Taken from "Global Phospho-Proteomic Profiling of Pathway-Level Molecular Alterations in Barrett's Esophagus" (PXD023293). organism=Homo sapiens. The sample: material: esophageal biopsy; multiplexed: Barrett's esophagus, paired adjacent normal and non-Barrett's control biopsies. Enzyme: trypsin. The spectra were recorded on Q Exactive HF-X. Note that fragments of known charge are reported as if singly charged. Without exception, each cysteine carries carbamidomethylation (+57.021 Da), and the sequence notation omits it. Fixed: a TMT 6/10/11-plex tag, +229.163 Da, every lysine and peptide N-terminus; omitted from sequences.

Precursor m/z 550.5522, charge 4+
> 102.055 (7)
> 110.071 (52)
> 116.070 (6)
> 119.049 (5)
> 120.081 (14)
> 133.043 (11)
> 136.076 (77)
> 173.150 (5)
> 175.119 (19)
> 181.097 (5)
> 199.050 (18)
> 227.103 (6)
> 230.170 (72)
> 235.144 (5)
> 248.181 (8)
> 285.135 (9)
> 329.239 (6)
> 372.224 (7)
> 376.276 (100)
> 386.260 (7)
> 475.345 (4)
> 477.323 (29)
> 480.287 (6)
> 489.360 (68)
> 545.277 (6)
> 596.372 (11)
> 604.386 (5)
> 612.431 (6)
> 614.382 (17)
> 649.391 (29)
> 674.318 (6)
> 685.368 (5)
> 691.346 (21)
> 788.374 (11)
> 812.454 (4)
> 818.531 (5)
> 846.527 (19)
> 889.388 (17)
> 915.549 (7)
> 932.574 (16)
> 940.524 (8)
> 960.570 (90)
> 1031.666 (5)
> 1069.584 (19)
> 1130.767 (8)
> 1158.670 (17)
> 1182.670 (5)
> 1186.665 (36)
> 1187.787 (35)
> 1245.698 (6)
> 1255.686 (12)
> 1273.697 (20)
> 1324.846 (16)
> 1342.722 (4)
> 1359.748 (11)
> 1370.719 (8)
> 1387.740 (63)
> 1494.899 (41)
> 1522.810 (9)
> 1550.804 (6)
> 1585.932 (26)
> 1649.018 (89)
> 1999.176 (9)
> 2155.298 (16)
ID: VCKNPESNYCLK
Est. probability: 99%
Modified residues: only the fixed ones; Monoisotopic mass: 2198.1796 Da; Error: +0.0 ppm; Matched intensity: 55%; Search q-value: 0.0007; From protein: All-trans-retinol dehydrogenase [NAD(+)] ADH1B (ADH1B, P00325); Precursor neutral mass: 2198.180 Da; Residues the ladder does not order: C2-K3, P5-E6
Identified fragments: y1 376.276; y2 489.360; y3 649.391; y4 812.454; b1 329.239; b3 846.527; b4 960.570; b6 1186.665; b7 1273.697; b8 1387.740; b9 1550.804; b7-H2O 1255.686; b8-NH3 1370.719; b8-H2O^2+ 685.368; a3 818.531; a4 932.574; a6 1158.670; a7 1245.698; a8 1359.748; a9 1522.810; internal-PE 227.103; E immonium 102.055; C(cam) immonium 133.043; Y immonium 136.076; whole tag 230.170